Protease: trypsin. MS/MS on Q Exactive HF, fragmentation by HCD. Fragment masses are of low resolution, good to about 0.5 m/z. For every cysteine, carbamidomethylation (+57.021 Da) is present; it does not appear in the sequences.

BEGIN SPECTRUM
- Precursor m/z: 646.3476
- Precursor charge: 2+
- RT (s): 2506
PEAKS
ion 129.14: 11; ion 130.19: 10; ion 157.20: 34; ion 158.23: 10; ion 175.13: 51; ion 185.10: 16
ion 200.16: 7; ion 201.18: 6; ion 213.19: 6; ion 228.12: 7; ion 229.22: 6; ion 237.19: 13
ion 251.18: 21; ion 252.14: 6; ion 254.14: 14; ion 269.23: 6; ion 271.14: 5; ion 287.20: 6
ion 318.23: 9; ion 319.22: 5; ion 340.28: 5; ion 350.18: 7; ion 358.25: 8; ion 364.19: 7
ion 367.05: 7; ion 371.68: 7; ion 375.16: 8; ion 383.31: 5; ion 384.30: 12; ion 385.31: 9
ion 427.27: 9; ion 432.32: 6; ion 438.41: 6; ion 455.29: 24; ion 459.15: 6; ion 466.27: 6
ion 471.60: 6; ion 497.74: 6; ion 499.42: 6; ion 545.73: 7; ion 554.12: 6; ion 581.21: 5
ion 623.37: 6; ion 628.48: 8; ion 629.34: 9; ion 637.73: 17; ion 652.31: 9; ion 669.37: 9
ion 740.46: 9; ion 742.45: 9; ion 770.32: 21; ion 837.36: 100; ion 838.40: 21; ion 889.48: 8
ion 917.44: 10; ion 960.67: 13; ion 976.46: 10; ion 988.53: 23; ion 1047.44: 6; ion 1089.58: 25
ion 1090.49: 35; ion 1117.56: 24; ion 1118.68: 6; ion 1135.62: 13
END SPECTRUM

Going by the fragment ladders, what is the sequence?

The 2+ precursor ion, m/z 646.3476, has neutral mass 1290.681 Da.

y ladder, read from the C-terminal end, beginning with water plus a proton (19.018):
y1 175.13: +156.11 = R
y3 375.16: +200.03 = a gap that fits A + E, or L/I + S, or T + V (order open)
y5 669.37: +294.21 = a gap that fits F + F, or F + M(+15.99), or M + Y, or M(+15.99) + M(+15.99) (order open)
y6 740.46: +71.09 = A
y7 837.36: +96.90 = P
Going from the last y ion to the whole peptide (MH+): 454.33 = a gap that this step does not resolve

b series (read from the N-terminus; start 1.007, a proton):
b2 185.10: +184.09 = a gap that fits A + L/I, or P + S (order open)
b4 455.29: +270.19 = a gap that fits N + R (order open)
b6 623.37: +168.08 = a gap that fits A + P (order open)
b7 770.32: +146.95 = F
b8 917.44: +147.12 = F
b9 988.53: +71.09 = A
b10 1117.56: +129.03 = E
From: last b ion; to: whole peptide (MH+ - H2O); difference: 156.12 = R

These steps get as far as [184.09][270.19]PAFFAER, leaving the gaps open.

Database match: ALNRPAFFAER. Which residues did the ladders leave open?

184.09 Da is AL, whose residues add up to 184.121.
270.19 Da is NR, whose residues add up to 270.144.
The whole peptide comes to 1290.683 Da, against 1290.681 measured.

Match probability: 99%
Peak labels: 837.36: y7 | 175.13: y1 | 1090.49: y9-NH3 | 157.20: a2 | 1089.58: y9-H2O or a10 | 455.29: b4 | 1117.56: b10 | 988.53: b9 | 770.32: b7 | 838.40: y7 M+1 | 185.10: b2 | 976.46: y8-NH3 | 917.44: b8 | 740.46: y6 | 669.37: y5 | 427.27: a4 | 742.45: a7 | 652.31: y5-NH3 | 889.48: a8 | 358.25: y3-NH3 | 375.16: y3 | 623.37: b6 | 1118.68: b10 M+1 | 287.20: y2-NH3 | 271.14: a3